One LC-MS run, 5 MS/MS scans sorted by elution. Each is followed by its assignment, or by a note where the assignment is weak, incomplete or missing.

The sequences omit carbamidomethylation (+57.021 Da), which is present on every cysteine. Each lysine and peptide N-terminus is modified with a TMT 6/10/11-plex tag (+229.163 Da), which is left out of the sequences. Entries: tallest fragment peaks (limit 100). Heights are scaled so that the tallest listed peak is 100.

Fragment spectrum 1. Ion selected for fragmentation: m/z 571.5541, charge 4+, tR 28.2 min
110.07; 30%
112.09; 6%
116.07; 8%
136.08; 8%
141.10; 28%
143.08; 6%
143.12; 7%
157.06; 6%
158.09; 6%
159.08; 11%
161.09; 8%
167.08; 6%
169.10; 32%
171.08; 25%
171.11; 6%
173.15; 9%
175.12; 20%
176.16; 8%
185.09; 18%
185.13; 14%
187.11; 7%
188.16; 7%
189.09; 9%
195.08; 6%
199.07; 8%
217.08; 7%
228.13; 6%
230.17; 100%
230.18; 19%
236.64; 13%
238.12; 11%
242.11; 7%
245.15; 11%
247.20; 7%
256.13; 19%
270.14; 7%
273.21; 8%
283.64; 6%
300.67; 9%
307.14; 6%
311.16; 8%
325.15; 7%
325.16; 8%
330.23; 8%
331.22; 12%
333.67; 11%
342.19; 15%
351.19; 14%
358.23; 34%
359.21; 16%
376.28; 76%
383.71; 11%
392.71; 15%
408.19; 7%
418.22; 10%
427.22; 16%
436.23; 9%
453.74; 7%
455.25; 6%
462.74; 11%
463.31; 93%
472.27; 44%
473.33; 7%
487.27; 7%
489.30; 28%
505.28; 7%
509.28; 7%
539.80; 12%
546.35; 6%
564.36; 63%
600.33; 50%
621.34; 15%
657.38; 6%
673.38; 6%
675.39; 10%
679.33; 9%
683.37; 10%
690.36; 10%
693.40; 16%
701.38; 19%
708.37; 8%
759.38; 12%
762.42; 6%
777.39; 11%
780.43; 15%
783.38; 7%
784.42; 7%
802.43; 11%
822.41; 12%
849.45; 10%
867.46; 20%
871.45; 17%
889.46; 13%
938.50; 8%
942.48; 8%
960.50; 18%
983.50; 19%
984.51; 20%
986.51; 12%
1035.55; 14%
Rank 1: QNQTTSAVSTPASSETSK as its M+1 isotope 99%
Interpreted peaks:
| m/z | ion |
|---|---|
| 230.17 | cleaved tag |
| 238.12 | internal PAS-H2O |
| 256.13 | internal PAS |
| 270.14 | internal TPA |
| 330.23 | a1 |
| 358.23 | b1 |
| 376.28 | y1 |
| 455.25 | b2-NH3 |
| 463.31 | y2 |
| 472.27 | b2 |
| 509.28 | y8-H2O++ |
| 546.35 | y3-H2O |
| 564.36 | y3 |
| 600.33 | b3 |
| 673.38 | a4 |
| 675.39 | y4-H2O |
| 683.37 | b4-H2O |
| 693.40 | y4 |
| 701.38 | b4 |
| 762.42 | y5-H2O |
| 780.43 | y5 |
| 784.42 | b5-H2O |
| 802.43 | b5 |
| 849.45 | y6-H2O |
| 867.46 | y6 |
| 871.45 | b6-H2O |
| 889.46 | b6 |
| 938.50 | y7 |
| 942.48 | b7-H2O |
| 960.50 | b7 |
| 1035.55 | y8 |

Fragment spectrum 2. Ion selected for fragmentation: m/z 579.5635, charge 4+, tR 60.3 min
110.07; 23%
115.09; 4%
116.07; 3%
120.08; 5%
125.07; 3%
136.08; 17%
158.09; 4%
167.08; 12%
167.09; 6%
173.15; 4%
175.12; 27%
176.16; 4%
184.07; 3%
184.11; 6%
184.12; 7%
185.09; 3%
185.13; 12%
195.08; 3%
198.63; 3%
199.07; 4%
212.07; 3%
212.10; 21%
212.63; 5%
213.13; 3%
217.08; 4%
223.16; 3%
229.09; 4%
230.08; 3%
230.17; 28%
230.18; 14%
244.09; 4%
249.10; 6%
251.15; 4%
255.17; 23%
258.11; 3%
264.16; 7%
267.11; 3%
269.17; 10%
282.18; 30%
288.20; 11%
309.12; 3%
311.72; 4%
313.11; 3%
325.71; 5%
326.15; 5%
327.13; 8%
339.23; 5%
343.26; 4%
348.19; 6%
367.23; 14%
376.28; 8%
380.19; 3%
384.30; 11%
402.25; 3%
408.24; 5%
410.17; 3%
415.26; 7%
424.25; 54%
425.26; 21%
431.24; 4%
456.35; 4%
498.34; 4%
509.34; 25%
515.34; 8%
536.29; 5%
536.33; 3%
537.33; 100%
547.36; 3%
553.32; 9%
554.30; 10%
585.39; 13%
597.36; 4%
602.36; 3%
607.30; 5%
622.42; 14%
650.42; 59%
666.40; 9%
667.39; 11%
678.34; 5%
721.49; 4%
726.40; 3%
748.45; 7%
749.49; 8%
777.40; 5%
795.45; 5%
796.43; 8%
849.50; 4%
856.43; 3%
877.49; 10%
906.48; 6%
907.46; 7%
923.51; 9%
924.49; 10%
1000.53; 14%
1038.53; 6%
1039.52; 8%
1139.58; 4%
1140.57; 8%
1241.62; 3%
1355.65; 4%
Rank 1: HGLLVPNNTTDQ(+0.98)ELQHIR 50%; or HGLLVPNNTTDQELQ(+0.98)HIR 40%; or HGLLVPNN(+0.98)TTDQELQHIR 5%
The peaks do not settle the modification site.
Interpreted peaks (top candidate):
| m/z | ion |
|---|---|
| 110.07 | H immonium |
| 158.09 | y1-NH3 |
| 175.12 | y1 |
| 184.11 | internal PN-CO |
| 184.12 | b1++ |
| 199.07 | internal TD-H2O |
| 212.10 | internal PN |
| 212.63 | b2++ |
| 213.13 | y3++ |
| 217.08 | internal TD |
| 223.16 | internal HI-CO |
| 229.09 | internal NN |
| 230.17 | cleaved tag |
| 251.15 | internal HI |
| 269.17 | b3++ |
| 288.20 | y2 |
| 325.71 | b4++ |
| 326.15 | internal PNN |
| 339.23 | a1 |
| 367.23 | b1 |
| 408.24 | y3-NH3 |
| 424.25 | b2 |
| 425.26 | y3 |
| 509.34 | a3 |
| 536.29 | y4-NH3 |
| 537.33 | b3 |
| 553.32 | y4 |
| 622.42 | a4 |
| 650.42 | b4 |
| 666.40 | y5 |
| 678.34 | y11++ |
| 721.49 | a5 |
| 749.49 | b5 |
| 795.45 | y6 |
| 906.48 | y7-H2O |
| 907.46 | y7-NH3 |
| 924.49 | y7 |
| 1039.52 | y8 |
| 1140.57 | y9 |
| 1241.62 | y10 |
| 1355.65 | y11 |

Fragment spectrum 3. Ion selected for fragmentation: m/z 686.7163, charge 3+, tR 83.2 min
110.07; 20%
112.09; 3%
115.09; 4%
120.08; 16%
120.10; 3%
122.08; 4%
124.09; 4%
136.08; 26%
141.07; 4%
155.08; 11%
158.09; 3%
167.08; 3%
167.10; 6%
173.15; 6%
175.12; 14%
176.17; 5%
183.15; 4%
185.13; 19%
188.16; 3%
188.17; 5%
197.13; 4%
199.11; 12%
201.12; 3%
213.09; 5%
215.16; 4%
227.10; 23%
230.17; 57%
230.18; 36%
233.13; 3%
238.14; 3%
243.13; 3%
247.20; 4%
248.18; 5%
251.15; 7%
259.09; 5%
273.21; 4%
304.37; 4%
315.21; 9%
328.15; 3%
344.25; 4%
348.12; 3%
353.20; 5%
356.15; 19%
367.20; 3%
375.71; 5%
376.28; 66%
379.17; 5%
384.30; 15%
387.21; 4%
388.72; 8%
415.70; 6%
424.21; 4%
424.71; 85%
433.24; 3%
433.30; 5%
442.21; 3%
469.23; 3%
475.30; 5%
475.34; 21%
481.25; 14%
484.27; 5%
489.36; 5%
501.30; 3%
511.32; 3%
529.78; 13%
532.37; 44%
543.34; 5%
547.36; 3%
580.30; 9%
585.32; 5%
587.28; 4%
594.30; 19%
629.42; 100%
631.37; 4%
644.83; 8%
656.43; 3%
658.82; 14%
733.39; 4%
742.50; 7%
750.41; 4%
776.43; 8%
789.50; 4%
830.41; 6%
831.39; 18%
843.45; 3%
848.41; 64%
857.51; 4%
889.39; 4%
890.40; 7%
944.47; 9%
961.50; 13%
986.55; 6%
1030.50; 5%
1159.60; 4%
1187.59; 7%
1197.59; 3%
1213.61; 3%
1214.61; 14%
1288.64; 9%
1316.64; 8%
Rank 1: RDTMDLPEELPGVK 99%
Interpreted peaks:
| m/z | ion |
|---|---|
| 112.09 | R-NH3 immonium |
| 155.08 | internal PG |
| 199.11 | internal PE-CO |
| 227.10 | internal PE |
| 230.17 | cleaved tag |
| 243.13 | internal EL |
| 251.15 | b2++ |
| 259.09 | internal EE |
| 315.21 | y4++ |
| 348.12 | internal DTM |
| 356.15 | internal PEE |
| 367.20 | b4++ |
| 376.28 | y1 |
| 415.70 | b5-H2O++ |
| 424.71 | b5++ |
| 469.23 | internal LPEE |
| 475.34 | y2 |
| 481.25 | b6++ |
| 484.27 | b2-NH3 |
| 501.30 | b2 |
| 529.78 | b7++ |
| 532.37 | y3 |
| 585.32 | b3-NH3 |
| 594.30 | b8++ |
| 629.42 | y4 |
| 658.82 | b9++ |
| 733.39 | b4 |
| 742.50 | y5 |
| 830.41 | b5-H2O |
| 831.39 | b5-NH3 |
| 848.41 | b5 |
| 944.47 | b6-NH3 |
| 961.50 | b6 |
| 1159.60 | a8 |
| 1187.59 | b8 |
| 1288.64 | a9 |
| 1316.64 | b9 |

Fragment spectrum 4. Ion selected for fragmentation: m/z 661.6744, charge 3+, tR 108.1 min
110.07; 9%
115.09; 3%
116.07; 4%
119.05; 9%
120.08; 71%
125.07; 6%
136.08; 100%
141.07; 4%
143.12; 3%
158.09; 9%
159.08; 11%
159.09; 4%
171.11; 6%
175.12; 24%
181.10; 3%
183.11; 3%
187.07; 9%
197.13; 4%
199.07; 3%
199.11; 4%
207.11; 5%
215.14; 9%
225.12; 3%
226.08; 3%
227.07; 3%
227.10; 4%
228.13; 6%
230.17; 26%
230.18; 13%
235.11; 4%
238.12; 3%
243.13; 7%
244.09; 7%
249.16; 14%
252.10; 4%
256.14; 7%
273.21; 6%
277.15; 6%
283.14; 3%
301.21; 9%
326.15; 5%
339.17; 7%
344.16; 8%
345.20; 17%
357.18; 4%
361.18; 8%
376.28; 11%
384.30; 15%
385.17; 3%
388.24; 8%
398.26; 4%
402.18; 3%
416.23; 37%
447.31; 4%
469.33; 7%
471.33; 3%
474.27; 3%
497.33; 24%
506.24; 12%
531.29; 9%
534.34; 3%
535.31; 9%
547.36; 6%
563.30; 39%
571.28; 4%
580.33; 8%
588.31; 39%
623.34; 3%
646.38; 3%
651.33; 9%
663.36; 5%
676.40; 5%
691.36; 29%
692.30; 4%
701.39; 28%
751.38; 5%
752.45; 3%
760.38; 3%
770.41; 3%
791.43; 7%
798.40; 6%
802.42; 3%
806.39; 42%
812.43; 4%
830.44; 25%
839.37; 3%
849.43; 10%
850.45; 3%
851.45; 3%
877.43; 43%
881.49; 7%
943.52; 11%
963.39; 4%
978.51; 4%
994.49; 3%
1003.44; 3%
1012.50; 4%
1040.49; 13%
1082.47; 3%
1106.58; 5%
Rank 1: DAFQN(+0.98)AYLELGGLGER 99%
Interpreted peaks:
| m/z | ion |
|---|---|
| 120.08 | F immonium |
| 136.08 | Y immonium |
| 143.12 | internal LG-CO |
| 158.09 | y1-NH3 |
| 159.08 | internal N(+0.98)A-CO |
| 171.11 | internal LG |
| 175.12 | y1 |
| 181.10 | y3++ |
| 187.07 | internal N(+0.98)A |
| 207.11 | internal AY-CO |
| 215.14 | internal LE-CO |
| 225.12 | internal LE-H2O |
| 228.13 | internal LGG |
| 230.17 | cleaved tag |
| 235.11 | internal AY |
| 243.13 | internal LE |
| 244.09 | internal QN(+0.98) |
| 249.16 | internal YL-CO |
| 277.15 | internal YL |
| 344.16 | y3-NH3 |
| 345.20 | b1 |
| 357.18 | internal ELGG |
| 361.18 | y3 |
| 388.24 | a2 |
| 416.23 | b2 |
| 474.27 | y4 |
| 531.29 | y5 |
| 535.31 | a3 |
| 563.30 | b3 |
| 571.28 | y6-NH3 |
| 588.31 | y6 |
| 663.36 | a4 |
| 691.36 | b4 |
| 701.39 | y7 |
| 806.39 | b5 |
| 812.43 | y8-H2O |
| 830.44 | y8 |
| 849.43 | a6 |
| 877.43 | b6 |
| 943.52 | y9 |
| 1012.50 | a7 |
| 1040.49 | b7 |
| 1106.58 | y10 |

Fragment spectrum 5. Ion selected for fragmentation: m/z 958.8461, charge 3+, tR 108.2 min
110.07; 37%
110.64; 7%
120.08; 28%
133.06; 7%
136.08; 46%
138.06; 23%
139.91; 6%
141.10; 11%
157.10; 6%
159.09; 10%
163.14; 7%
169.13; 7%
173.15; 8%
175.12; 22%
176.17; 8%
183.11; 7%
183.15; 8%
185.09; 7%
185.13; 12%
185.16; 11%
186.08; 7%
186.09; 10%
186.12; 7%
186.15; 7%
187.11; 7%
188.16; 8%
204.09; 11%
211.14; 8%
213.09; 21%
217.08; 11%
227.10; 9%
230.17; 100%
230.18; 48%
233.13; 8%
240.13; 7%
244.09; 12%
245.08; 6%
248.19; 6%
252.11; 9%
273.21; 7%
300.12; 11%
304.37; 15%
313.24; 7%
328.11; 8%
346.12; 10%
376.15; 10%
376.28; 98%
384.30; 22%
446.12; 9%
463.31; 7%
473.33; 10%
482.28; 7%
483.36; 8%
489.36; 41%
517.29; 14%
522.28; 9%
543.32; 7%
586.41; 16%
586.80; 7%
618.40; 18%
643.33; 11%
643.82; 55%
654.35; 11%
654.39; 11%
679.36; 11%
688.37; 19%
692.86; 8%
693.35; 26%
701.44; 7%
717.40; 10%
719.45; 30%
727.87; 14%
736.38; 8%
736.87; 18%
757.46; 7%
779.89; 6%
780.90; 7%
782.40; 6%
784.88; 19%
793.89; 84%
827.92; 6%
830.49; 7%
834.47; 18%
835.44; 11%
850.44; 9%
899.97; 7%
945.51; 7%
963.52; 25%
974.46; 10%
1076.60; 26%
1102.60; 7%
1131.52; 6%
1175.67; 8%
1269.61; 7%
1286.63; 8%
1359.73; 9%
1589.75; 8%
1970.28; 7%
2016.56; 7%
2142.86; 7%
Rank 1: WRVEN(+0.98)QENVSNLVIEDTELK 55%; or WRVENQ(+0.98)ENVSNLVIEDTELK 40%
The peaks do not settle the modification site.
Interpreted peaks (top candidate):
| m/z | ion |
|---|---|
| 159.09 | W immonium |
| 230.17 | cleaved tag |
| 328.11 | internal EDT-H2O |
| 346.12 | internal EDT |
| 376.28 | y1 |
| 489.36 | y2 |
| 522.28 | b6++ |
| 586.80 | b7++ |
| 618.40 | y3 |
| 643.82 | b8++ |
| 654.39 | b3-NH3 |
| 693.35 | b9++ |
| 701.44 | y4-H2O |
| 719.45 | y4 |
| 727.87 | b10-H2O++ |
| 736.87 | b10++ |
| 784.88 | b11-H2O++ |
| 793.89 | b11++ |
| 834.47 | y5 |
| 850.44 | b12++ |
| 899.97 | b13++ |
| 945.51 | y6-H2O |
| 963.52 | y6 |
| 1076.60 | y7 |
| 1175.67 | y8 |
| 1269.61 | b8-NH3 |
| 1286.63 | b8 |

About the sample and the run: Taxonomy: Homo sapiens. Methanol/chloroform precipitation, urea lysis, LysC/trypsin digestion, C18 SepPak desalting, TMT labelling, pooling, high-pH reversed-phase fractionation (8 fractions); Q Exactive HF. Sample details: run type: fraction series; material: cells; fraction: 3. The proteins underwent trypsin digestion. Acquisition details: instrument Q Exactive HF, fragmentation HCD.